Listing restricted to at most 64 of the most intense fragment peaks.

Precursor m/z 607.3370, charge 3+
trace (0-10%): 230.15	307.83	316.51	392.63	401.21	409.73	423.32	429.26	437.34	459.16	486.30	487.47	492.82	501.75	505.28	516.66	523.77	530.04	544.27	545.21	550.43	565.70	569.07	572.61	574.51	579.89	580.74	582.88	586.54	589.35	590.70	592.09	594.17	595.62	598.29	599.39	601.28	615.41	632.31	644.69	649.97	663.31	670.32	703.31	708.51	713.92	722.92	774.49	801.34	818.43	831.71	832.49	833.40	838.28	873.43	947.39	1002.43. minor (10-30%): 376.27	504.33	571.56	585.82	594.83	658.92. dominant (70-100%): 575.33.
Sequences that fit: {"K[+229.1629]ESEAVEWQQK[+229.1629]": "probable", "[+229.1629]-KESEAVEWQQK[+229.1629]": "outside chance"}
The site of the modification is ambiguous.
Molecular formula: C75[13C]8H132N18[15N]2O25 | Calculated mass: 1818.9882 Da | Bonds covered: 6 of 10 | Source protein: Moesin (MSN, P26038) | Protein positions: 438-448 | Species: Homo sapiens
Ions assigned (best match): 376.27 -> y1 +K[+229.1629] | 504.33 -> y2 +Q | 632.31 -> y3 +Q | 818.43 -> y4 +W | 409.73 -> y4(2+) | 574.51 -> b3 +K[+229.1629]ES | 873.43 -> b6 +EAV | 437.34 -> b6(2+) | 1002.43 -> b7 +E | 501.75 -> b7(2+) | 594.83 -> b8(2+) +W | 658.92 -> b9(2+) +Q | 585.82 -> b8-H2O(2+) | 649.97 -> b9-H2O(2+) | 722.92 -> b10(2+) or y10-H2O(2+) | 505.28 -> y2 iso1

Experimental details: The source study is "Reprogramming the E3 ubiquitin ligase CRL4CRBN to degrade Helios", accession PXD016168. This one is from Homo sapiens. Sample details: run type: fraction series; strain: Jurkat; material: cells; health: T-cell acute lymphoblastic leukemia cell line; time: 4 hours; tmt channels: vehicle (DMSO) x3, ALV1 1 µM, ALV2 1 µM; fraction: 1. Enzymatic digestion was performed using trypsin. Recorded with CID fragmentation (instrument: Orbitrap Fusion Lumos). Expect fragment mass errors of up to 0.5 m/z.